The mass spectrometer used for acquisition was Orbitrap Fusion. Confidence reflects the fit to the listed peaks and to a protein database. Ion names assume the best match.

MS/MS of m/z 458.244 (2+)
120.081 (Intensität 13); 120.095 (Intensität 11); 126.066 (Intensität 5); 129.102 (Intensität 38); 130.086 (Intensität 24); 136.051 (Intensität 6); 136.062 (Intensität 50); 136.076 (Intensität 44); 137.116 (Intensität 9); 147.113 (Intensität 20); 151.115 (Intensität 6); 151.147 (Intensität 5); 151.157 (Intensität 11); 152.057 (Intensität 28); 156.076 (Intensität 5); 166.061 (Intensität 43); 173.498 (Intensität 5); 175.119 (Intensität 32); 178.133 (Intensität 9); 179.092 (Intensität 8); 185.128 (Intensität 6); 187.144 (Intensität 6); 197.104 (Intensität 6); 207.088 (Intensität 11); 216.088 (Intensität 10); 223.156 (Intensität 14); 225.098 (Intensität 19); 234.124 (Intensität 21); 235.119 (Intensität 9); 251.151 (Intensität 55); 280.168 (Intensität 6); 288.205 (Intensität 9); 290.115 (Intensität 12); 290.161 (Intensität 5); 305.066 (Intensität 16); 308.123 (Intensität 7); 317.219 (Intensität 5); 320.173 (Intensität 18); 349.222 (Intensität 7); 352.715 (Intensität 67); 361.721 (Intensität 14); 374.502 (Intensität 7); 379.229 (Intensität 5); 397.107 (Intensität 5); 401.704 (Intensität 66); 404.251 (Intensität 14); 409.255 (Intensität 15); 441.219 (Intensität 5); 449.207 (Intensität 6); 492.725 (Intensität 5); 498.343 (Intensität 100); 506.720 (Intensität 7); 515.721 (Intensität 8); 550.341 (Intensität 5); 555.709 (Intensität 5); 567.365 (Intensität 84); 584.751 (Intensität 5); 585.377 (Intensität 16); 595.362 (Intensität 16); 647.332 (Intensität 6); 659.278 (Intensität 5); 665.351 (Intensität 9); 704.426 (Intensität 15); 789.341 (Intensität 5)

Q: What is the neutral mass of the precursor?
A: 914.473 Da. Working: subtract the proton mass 1.00728 from the m/z, then multiply by 2.

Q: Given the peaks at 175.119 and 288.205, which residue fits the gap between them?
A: Between the peaks lies a gap of 113.086, matching leucine or isoleucine (L/I), for which the residue mass is 113.084.

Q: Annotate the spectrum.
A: {"y1": 175.119, "y2": 288.205, "y4": 498.343, "y6²⁺": 401.704, "b2": 251.151, "y5-H3PO4": 567.365, "y5-H2O": 647.332, "y6-H3PO4": 704.426, "y6-H3PO4²⁺": 352.715, "b3-H3PO4": 320.173, "a2": 223.156, "parent-H3PO4²⁺": 409.255, "int. HS(+79.97)": 305.066}

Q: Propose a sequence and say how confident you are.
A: IHS(+79.97)PIIR
Est. probability: 0.90

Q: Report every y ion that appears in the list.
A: y1, y2, y4 and y6.

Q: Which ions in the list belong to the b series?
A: b2.